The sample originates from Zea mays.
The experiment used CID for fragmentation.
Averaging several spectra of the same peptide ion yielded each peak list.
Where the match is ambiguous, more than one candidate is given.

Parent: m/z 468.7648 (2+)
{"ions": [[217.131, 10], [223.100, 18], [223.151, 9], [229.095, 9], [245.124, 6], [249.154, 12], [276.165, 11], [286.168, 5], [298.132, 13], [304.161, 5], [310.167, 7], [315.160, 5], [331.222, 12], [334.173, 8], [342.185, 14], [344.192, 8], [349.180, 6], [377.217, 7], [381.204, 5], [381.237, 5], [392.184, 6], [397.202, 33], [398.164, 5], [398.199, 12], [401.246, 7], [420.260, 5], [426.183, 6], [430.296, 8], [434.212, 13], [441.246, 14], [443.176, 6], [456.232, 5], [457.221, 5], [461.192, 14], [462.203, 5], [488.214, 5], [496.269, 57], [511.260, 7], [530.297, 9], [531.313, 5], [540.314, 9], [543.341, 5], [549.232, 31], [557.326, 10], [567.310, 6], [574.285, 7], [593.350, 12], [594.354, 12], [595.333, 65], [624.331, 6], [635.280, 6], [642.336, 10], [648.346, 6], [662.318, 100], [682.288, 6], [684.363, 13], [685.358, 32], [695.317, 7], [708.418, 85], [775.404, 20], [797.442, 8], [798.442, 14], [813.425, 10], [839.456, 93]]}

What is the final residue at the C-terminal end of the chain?
Residue: lysine (K).

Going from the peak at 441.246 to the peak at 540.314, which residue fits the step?
The match is valine (V): gap 99.068, residue mass 99.068.

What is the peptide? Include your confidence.
PMIVVSYK, 99%

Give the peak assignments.
mz,ion
310.167,y2
397.202,y3
496.269,y4
595.333,y5
708.418,y6
839.456,y7
229.095,b2
441.246,b4
540.314,b5
286.168,internal-VVS
344.192,internal-MIV
398.199,y3 M+1

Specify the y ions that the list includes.
y2, y3, y4, y5, y6 and y7.

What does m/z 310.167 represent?
At m/z 310.167: y2, corresponding to the last 2 residues (YK), charge 1+.